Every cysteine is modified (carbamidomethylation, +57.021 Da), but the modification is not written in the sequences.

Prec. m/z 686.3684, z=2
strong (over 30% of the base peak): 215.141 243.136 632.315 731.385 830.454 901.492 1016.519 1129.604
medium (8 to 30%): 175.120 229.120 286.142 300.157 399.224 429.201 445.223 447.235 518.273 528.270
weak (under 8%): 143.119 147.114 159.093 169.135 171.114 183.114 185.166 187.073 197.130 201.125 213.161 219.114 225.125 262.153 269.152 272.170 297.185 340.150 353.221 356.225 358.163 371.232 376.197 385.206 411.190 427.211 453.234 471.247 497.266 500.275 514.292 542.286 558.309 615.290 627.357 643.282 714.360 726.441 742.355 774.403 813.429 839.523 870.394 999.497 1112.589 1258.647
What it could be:
1) LEIDAVVNAANSR | near certain, 99%
Matched intensity: 86%
Bonds covered: 12 of 12
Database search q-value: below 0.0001
Peak identities:
143.119	int AV-CO
171.114	int AV
175.120	y1
187.073	int DA
201.125	int ID-CO
215.141	a2
225.125	b2-H2O
229.120	int ID
243.136	b2
262.153	y2
286.142	int DAV
300.157	int IDA
340.150	int EID-H2O
358.163	int EID
376.197	y3
399.224	int IDAV
429.201	int EIDA
447.235	y4
453.234	b4-H2O
471.247	b4
514.292	a5
518.273	y5
542.286	b5
615.290	y6-NH3
632.315	y6
714.360	y7-NH3
731.385	y7
813.429	y8-NH3
830.454	y8
901.492	y9
999.497	y10-NH3
1016.519	y10
1129.604	y11
1258.647	y12

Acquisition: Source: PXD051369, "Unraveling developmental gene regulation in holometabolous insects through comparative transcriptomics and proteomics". The sample was obtained from Bombyx mori. The sample: material: whole animal; time: egg, freshly laid (white); stage: egg. Digestion enzyme: trypsin. The measurements used Orbitrap Exploris 480 as the mass spectrometer and HCD for fragmentation.